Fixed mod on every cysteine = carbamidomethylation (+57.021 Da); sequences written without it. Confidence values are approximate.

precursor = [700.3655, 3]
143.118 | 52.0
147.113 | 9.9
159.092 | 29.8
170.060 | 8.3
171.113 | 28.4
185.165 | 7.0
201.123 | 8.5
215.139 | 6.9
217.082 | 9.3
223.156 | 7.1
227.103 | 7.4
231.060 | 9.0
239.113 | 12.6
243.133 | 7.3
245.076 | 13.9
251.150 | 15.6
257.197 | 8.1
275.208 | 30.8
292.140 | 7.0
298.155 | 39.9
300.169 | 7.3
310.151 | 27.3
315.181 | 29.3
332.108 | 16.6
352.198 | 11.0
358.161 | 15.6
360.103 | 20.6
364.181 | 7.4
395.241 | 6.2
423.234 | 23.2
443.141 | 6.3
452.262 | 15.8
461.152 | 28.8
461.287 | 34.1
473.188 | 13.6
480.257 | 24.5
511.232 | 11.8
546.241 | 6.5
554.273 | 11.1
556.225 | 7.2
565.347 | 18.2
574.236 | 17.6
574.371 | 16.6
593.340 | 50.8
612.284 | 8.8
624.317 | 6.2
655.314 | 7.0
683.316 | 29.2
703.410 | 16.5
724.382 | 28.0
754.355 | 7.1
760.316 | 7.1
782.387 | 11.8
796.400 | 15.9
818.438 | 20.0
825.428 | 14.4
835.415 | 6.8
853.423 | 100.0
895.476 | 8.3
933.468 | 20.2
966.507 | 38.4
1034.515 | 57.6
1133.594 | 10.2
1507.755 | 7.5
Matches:
  AVATHLMELVTDDELWKK 0.99
Modified residues: none
Error: -1.1 ppm
Backbone bonds with an ion: 14 of 17
Organism: Madurella mycetomatis
Residues whose order the peaks leave open: A1-V2, A3-H5
Labelled peaks:
b8	853.423
y8	1034.515
a2	143.118
b6	593.340
b9	966.507
y3	461.287
y2	275.208
W immonium	159.092
internal WK	315.181
internal TDDE	461.152
b2	171.113
b7	724.382
internal ATH	310.151
b5	480.257
internal ATHL	423.234
internal DDE	360.103
y7	933.468
y6	818.438
a6	565.347
internal TDD	332.108
y4	574.371
y5	703.410
a5	452.262
internal HL	251.150
internal DEL	358.161
a8	825.428
internal DE	245.076
internal DDEL	473.188
internal TH	239.113
internal HLME	511.232
internal THL	352.198
y9	1133.594
y1	147.113
internal TD	217.082
internal DD	231.060
internal VT	201.123
y2-18	257.197
internal LW	300.169
internal EL	243.133
internal HL-28	223.156
b14-18^2	754.355
internal ATH-18	292.140
internal EL-28	215.139
b8-18	835.415

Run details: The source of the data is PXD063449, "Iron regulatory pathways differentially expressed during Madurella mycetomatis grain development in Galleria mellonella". Material from Madurella mycetomatis was analysed. The proteins underwent trypsin digestion. Acquisition: HCD on Q Exactive.